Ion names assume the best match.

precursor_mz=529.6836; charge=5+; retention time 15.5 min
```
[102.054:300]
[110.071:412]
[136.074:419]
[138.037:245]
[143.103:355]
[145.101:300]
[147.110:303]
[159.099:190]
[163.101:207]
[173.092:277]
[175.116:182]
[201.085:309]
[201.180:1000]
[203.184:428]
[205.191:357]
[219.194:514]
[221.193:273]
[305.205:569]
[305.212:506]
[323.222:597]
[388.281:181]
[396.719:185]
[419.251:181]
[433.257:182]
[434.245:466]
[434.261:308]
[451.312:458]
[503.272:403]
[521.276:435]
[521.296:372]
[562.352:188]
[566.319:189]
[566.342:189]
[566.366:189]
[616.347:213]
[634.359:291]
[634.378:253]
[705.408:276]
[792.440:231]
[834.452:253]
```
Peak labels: y(1) (451.312); y(2) (566.342); y(4) (792.440); y(4)++ (396.719); b(1) (434.261); b(2) (521.296); b(3) (634.378); b(4) (705.408); b(5) (834.452); b(2)-H2O (503.272); immonium E (102.054); cleaved tag (305.212)
Peptide call: [iTRAQ8plex]-ESLAEEAEQK[iTRAQ8plex]EPEDK[iTRAQ8plex]
Chance of being right: 0.99
Modifications: an iTRAQ 8-plex tag on the N-terminus, an iTRAQ 8-plex tag on K10 and an iTRAQ 8-plex tag on K15
Mass error: -7.2 ppm
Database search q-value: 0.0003
Residues the ladder does not order: E6-E11, P12-E13

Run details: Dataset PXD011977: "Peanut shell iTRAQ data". The sample comes from Arachis hypogaea. Experimental condition: run type: fraction series; material: shell; extract: high-pH reversed-phase peptide fraction; itraq channels: mixed treatment conditions. Proteins were proteolysed with trypsin. Data were collected on TripleTOF 5600.